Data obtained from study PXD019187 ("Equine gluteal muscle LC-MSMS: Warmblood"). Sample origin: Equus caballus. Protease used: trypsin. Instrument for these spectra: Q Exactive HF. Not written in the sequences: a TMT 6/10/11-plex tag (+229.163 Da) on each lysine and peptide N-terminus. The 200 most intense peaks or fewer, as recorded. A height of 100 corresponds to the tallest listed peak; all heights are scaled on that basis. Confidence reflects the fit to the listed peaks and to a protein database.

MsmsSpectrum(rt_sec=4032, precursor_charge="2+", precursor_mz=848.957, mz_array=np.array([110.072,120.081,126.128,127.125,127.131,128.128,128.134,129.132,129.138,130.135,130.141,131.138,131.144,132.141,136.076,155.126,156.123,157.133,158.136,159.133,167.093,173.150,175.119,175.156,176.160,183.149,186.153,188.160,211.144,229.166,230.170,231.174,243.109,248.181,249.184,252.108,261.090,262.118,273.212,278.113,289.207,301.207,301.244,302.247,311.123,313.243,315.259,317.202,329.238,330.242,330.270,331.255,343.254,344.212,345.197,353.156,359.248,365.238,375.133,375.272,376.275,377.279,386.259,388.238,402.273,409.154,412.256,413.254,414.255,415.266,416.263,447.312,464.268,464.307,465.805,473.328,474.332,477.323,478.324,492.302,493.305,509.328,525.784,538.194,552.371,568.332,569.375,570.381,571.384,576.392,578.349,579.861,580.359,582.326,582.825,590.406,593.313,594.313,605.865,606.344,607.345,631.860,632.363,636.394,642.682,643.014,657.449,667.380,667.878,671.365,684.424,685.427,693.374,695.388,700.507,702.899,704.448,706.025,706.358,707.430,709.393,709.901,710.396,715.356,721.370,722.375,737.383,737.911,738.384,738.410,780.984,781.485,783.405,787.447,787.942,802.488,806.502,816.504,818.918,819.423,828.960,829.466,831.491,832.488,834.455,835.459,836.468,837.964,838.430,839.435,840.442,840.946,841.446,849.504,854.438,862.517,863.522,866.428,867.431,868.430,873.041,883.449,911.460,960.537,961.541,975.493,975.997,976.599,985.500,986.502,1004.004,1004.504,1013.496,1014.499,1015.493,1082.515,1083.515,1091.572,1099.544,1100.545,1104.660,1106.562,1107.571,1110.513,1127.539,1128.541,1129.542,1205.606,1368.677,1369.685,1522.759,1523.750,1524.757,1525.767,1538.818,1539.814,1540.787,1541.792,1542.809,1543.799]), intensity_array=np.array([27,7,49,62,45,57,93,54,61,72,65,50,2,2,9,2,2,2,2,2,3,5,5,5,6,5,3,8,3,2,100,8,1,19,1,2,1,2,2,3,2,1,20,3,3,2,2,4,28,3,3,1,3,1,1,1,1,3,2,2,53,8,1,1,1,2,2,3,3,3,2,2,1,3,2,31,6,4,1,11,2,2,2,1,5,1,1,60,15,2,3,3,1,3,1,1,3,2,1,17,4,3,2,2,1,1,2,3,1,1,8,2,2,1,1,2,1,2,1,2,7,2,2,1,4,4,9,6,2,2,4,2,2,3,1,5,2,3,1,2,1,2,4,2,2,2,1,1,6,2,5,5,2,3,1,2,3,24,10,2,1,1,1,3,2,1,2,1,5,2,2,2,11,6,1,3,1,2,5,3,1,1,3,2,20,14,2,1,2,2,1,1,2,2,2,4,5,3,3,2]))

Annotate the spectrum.
376.28 (y1) | 473.33 (y2) | 570.38 (y3) | 684.42 (y4) | 831.49 (y5) | 960.54 (y6) | 1091.57 (y7) | 1368.68 (y9) | 329.24 (b1) | 492.30 (b2) | 606.34 (b3) | 737.38 (b4) | 866.43 (b5) | 1013.50 (b6) | 1127.54 (b7) | 359.25 (y1-NH3) | 552.37 (y3-H2O) | 1110.51 (b7-NH3) | 301.24 (a1) | 464.31 (a2) | 578.35 (a3) | 709.39 (a4) | 838.43 (a5) | 985.50 (a6) | 1099.54 (a7) | 840.44 (p-NH3++) | 261.09 (internal-ME) | 262.12 (internal-FN) | 278.11 (internal-YN) | 375.13 (internal-NME) | 409.15 (internal-YNM) | 538.19 (internal-YNME) | 120.08 (F immonium) | 136.08 (Y immonium) | 230.17 (intact tag) | 126.13 (tag reporter) | 127.13 (tag reporter) | 127.13 (tag reporter) | 128.13 (tag reporter) | 128.13 (tag reporter) | 129.13 (tag reporter) | 129.14 (tag reporter) | 130.14 (tag reporter) | 130.14 (tag reporter) | 131.14 (tag reporter) | 131.14 (tag reporter) | 132.14 (tag reporter iso1) | 231.17 (intact tag iso1) | 302.25 (a1 iso1) | 330.24 (b1 iso1) | 377.28 (y1 iso1) | 474.33 (y2 iso1) | 493.31 (b2 iso1) | 571.38 (y3 iso1) | 607.35 (b3 iso1) | 685.43 (y4 iso1) | 710.40 (a4 iso1) | 738.38 (b4 iso1) | 832.49 (y5 iso1) | 839.44 (a5 iso1) | 840.95 (p-NH3++ iso1) | 841.45 (p-NH3++ iso2) | 867.43 (b5 iso1) | 868.43 (b5 iso2) | 961.54 (y6 iso1) | 986.50 (a6 iso1) | 1014.50 (b6 iso1) | 1015.49 (b6 iso2) | 1100.55 (a7 iso1) | 1128.54 (b7 iso1) | 1129.54 (b7 iso2) | 1369.69 (y9 iso1)

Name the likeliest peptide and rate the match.
VYNMEFNPPK (prob. 0.99)

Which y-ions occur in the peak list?
y1, y2, y3, y4, y5, y6, y7 and y9.

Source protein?
GTP:AMP phosphotransferase AK3, mitochondrial (AK3, A0A5F5PGT1), residues 137 to 146; the same sequence is also encoded elsewhere (other genes: 1).

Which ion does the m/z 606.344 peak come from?
The signal at m/z 606.344 is annotated b3: the first 3 residues (VYN), charge 1+.